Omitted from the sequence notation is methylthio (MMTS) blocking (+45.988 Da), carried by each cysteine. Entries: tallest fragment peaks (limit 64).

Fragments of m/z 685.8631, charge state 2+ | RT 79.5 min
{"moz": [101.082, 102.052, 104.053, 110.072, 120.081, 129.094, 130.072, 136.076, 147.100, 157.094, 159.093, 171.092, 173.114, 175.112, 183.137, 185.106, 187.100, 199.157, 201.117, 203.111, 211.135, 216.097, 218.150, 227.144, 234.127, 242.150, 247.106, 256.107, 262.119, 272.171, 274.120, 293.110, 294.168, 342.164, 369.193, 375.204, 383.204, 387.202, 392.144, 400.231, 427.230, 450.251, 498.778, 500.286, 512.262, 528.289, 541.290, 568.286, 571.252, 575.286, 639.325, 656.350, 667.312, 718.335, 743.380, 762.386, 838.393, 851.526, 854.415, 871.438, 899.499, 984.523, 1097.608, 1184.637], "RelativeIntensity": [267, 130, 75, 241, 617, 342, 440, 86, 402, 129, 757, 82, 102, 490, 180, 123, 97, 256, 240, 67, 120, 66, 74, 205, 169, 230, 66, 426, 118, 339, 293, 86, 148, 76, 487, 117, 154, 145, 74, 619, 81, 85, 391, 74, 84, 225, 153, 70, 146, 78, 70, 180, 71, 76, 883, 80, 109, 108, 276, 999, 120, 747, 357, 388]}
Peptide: WSLLQSQQPQR
Probability correct: 99%
Other candidates: nothing close
Chemical formula: C60H95N19O18
Calculated monoisotopic mass: 1369.7102 Da
Bond coverage: 8 of 10
Protein match: Keratin, type II cytoskeletal 8 (KRT8, A0A8V0ZQC1)
Protein positions: 125-135
Protein's organism: Gallus gallus
Measured neutral mass: 1369.712 Da
Matched peaks: imm(W) (159.093); internal-QS (216.097); internal-LQ (242.150); b2-H2O (256.107); b2 (274.120); b3-H2O (369.193); y3-NH3 (383.204); b3 (387.202); y3 (400.231); b4 (500.286); y4 (528.289); y5-NH3 (639.325); y5 (656.350); y6 (743.380); y7-NH3 (854.415); y7 (871.438); y8 (984.523); y9 (1097.608); y10 (1184.637)

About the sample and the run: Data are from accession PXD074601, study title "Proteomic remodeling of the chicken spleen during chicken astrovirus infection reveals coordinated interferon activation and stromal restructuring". Organism: Gallus gallus. Recorded for this sample: strain: specific-pathogen-free White Leghorn; material: spleen; time: 4 days post-infection. enzyme=trypsin. Data were collected on Q Exactive.